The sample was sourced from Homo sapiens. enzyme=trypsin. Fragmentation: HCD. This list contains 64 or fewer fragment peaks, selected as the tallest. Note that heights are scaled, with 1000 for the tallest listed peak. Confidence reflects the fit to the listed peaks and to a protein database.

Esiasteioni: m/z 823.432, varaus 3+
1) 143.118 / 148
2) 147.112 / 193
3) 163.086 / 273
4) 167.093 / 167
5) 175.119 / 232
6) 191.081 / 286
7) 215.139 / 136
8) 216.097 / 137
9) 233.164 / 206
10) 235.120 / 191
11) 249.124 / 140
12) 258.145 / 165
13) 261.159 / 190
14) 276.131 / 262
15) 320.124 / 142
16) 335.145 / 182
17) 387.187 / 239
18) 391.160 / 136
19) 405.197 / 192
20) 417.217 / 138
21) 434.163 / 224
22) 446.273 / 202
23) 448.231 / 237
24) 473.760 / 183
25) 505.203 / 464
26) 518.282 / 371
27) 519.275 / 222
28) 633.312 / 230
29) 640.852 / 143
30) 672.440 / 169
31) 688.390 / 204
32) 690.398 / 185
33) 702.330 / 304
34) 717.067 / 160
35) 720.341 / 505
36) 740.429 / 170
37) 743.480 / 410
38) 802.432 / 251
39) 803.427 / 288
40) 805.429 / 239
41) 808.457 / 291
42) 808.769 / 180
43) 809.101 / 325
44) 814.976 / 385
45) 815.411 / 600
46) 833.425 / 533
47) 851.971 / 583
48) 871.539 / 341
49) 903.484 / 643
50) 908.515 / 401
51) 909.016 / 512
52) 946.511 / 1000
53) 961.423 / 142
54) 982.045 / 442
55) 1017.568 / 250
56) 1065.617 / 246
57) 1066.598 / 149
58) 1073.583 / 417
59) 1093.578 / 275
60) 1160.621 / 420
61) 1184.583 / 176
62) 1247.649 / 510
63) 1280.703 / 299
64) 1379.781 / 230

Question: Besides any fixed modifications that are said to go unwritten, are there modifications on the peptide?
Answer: Yes, namely carbamylation on the N-terminus.

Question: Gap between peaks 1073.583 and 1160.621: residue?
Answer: Gap: 87.038 | Match: serine (S) | Residue mass: 87.032

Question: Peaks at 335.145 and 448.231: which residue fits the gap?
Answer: The difference is 113.086, which corresponds to leucine or isoleucine (L/I), residue mass 113.084.

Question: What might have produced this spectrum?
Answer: [Carbamyl]-GPHLANSILFQSSGLTNGIIEEK
Match probability: 99%

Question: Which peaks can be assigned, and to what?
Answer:
147.11,y1
215.14,int. LT
216.10,int. QS
233.16,int. LF-CO
235.12,int. PH
258.15,y2-H2O
261.16,int. LF
335.15,b3
387.19,y3-H2O
405.20,y3
417.22,b8++
448.23,b4
473.76,b9++
518.28,y4
519.28,b5
633.31,b6
688.39,y6
702.33,b7-H2O
720.34,b7
802.43,y7
805.43,a8
815.41,b8-H2O
833.43,b8
903.48,y8
946.51,b9
1073.58,y10
1093.58,b10
1160.62,y11
1247.65,y12

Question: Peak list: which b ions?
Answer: b3, b4, b5, b6, b7, b8, b9 and b10.